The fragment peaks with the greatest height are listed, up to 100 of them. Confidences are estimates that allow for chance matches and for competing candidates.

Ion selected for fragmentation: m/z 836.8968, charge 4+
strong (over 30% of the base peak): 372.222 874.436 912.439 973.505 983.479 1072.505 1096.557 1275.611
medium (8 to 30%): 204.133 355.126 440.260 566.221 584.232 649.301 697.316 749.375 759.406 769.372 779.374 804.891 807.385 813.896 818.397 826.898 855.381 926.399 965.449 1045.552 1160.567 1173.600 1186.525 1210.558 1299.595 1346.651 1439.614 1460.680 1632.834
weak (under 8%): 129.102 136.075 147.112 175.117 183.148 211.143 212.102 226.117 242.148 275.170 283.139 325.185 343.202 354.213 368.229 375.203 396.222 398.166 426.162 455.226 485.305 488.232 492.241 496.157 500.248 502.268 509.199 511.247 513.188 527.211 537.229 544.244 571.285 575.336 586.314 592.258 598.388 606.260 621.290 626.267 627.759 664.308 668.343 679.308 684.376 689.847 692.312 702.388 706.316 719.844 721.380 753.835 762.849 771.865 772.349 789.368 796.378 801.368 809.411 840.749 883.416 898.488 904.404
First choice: KSQIEYYALLSGSSVHHYAGNNVELGTAC(+47.98)GK
P(correct): 80%
Next best: none of these [20%]
Fragment annotation: 129.10: y1-H2O; 136.08: imm Y; 147.11: y1; 204.13: y2; 355.13: y3; 398.17: internal YYA; 426.16: y4; 492.24: b8(2+); 509.20: y5-H2O; 527.21: y5; 566.22: y6-H2O; 584.23: y6; 586.31: b5; 668.34: b12-H2O(2+); 679.31: y7-H2O; 697.32: y7; 721.38: a6; 749.38: b6; 769.37: b21(3+); 807.39: b22(3+); 883.42: b24(3+); 912.44: b7; 965.45: b8-H2O; 983.48: b8; 1096.56: b9; 1210.56: b22(2+)

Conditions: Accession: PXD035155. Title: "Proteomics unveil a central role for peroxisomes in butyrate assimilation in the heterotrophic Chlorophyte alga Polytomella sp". This one is from Polytomella sp. SAG 198.80. Conditions of this sample: strain: SAG 198.80; material: cells; medium: HAP medium with acetate (1 gC/L); time: exponential growth phase. Proteins were cut into peptides with trypsin. MS/MS acquired on Q Exactive HF.